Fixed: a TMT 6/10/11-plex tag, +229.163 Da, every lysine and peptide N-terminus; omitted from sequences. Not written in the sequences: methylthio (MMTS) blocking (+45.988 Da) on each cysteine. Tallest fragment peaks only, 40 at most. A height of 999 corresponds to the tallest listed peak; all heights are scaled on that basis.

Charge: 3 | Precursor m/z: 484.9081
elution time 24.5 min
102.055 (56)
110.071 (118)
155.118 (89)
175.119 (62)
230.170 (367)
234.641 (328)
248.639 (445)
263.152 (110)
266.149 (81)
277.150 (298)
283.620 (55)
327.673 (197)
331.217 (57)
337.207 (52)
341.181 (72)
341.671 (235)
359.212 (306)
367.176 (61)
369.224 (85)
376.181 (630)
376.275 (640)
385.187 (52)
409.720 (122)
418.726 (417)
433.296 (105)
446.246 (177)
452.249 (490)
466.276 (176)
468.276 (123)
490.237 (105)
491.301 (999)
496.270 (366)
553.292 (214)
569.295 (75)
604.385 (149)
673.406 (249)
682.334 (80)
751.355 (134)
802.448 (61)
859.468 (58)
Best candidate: EHGES(+79.97)LDK 0.99
Modified residues: phosphorylation on S5 | Theoretical neutral mass: 1451.7063 Da | Taxon: Mus musculus | Measured neutral mass: 1451.702 Da | Residues whose order the peaks leave open: none
Ions assigned:
102.055 (56) <Imm-E>
110.071 (118) <Imm-H>
155.118 (89) <?>
175.119 (62) <?>
230.170 (367) <whole tag>
234.641 (328) <?>
248.639 (445) <b2++>
263.152 (110) <?>
266.149 (81) <?>
277.150 (298) <b3++>
283.620 (55) <?>
327.673 (197) <?>
331.217 (57) <a1>
337.207 (52) <y4-H3PO4++>
341.181 (72) <?>
341.671 (235) <b4++>
359.212 (306) <b1>
367.176 (61) <?>
369.224 (85) <?>
376.181 (630) <b5-H3PO4++>
376.275 (640) <y1>
385.187 (52) <?>
409.720 (122) <?>
418.726 (417) <?>
433.296 (105) <?>
446.246 (177) <?>
452.249 (490) <precursor-H3PO4+++>
466.276 (176) <?>
468.276 (123) <a2>
490.237 (105) <b7-H3PO4++>
491.301 (999) <y2>
496.270 (366) <b2>
553.292 (214) <b3>
569.295 (75) <?>
604.385 (149) <y3>
673.406 (249) <y4-H3PO4>
682.334 (80) <b4>
751.355 (134) <b5-H3PO4>
802.448 (61) <y5-H3PO4>
859.468 (58) <y6-H3PO4>

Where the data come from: Organism(s): Mus musculus. Recorded for this sample: strain: C57BL/6J; material: quadriceps muscle; extract: TiO2 phosphopeptide enrichment (acetyl-lysine flow-through); sex: female; mixed groups: young, aged, aged + Corylin, pooled reference. Proteins were subjected to digestion with trypsin. The spectra were recorded on Orbitrap Fusion Lumos.